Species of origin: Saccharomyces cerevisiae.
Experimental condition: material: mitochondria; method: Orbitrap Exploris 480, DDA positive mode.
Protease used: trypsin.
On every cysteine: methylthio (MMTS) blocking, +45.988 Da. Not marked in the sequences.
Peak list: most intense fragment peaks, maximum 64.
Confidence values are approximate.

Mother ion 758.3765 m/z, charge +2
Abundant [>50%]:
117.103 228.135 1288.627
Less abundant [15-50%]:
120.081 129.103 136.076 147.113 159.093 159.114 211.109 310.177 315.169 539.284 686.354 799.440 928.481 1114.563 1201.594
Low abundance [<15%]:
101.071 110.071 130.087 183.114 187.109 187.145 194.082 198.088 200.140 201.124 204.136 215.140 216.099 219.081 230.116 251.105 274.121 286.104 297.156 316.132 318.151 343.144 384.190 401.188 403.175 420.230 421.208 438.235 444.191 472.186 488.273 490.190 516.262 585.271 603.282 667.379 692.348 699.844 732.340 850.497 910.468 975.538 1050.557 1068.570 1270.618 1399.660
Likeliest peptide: VQSSWELFTQYK
Conf.: firm, 99%
PTMs: none | Formula: C71H102N16O21 | Error: -1.4 ppm | Intensity explained: 69% | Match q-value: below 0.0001 | Source protein: MIOREX complex component 12 (MRX12, P47084) | Species: Saccharomyces cerevisiae | Neutral mass: 1514.738 Da
Explained peaks:
- y1 +K, 147.113
- y2 +Y, 310.177
- y3 +Q, 438.235
- y4 +T, 539.284
- y5 +F, 686.354
- y6 +L, 799.440
- y7 +E, 928.481
- y8 +W, 1114.563
- y9 +S, 1201.594
- y10 +S, 1288.627
- b2 +VQ, 228.135
- b3 +S, 315.169
- y1-H2O, 129.103
- y1-NH3, 130.087
- y3-NH3, 421.208
- y7-H2O, 910.468
- y10-H2O, 1270.618
- y11-NH3, 1399.660
- y11-H2O++, 699.844
- b2-NH3, 211.109
- b3-H2O, 297.156
- b4-H2O, 384.190
- a2, 200.140
- internal QS-H2O, 198.088
- internal QS, 216.099
- internal TQ, 230.116
- internal SW, 274.121
- internal WE, 316.132
- immonium Q, 101.071
- immonium F, 120.081
- immonium Y, 136.076
- immonium W, 159.093